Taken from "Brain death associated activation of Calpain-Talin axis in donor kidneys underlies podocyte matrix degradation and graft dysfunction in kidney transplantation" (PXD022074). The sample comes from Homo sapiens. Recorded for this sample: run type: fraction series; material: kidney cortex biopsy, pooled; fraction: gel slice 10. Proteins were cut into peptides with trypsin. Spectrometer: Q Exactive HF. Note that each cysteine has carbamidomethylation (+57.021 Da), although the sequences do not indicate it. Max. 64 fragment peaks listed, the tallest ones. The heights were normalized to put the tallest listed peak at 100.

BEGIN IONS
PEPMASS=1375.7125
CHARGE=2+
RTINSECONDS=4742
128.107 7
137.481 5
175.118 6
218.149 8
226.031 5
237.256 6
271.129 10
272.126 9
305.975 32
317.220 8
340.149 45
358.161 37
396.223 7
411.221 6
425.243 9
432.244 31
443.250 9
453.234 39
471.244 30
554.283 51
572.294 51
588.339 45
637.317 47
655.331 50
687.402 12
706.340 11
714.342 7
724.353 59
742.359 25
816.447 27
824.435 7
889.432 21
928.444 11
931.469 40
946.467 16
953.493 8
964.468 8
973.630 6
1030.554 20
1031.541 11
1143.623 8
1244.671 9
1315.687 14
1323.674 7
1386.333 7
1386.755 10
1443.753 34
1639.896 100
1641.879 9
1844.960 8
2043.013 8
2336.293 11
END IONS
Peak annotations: 218.149 y_2, 317.220 y_3, 432.244 y_4, 588.339 y_6, 687.402 y_7, 816.447 y_8, 931.469 y_9, 1030.554 y_10, 1143.623 y_11, 1244.671 y_12, 1315.687 y_13, 1386.755 y_14, 1443.753 y_15, 1639.896 y_17, 271.129 b_2, 358.161 b_3, 471.244 b_4, 572.294 b_5, 964.468 b_9, 340.149 b_3-H2O, 453.234 b_4-H2O, 554.283 b_5-H2O, 655.331 b_6-H2O, 742.359 b_7-H2O, 889.432 b_8-H2O, 946.467 b_9-H2O, 128.107 a_1, 443.250 a_4, 272.126 internal GVD, 396.223 internal PVGAA
ID: (ac)-LDSLTTSFGFPVGAATLVDEVGVDVAK [fairly high]
Molecular formula: C124H196N28O42 | Monoisotopic mass: 2749.4062 Da | Error: +1.5 ppm | Share of listed intensity explained: 73% | From protein: Trifunctional enzyme subunit alpha, mitochondrial (HADHA, P40939) | Location: 571-597 | Order not shown by the fragments: L1-D2, T6-G9, P11-V12, G22-V23, A26-K27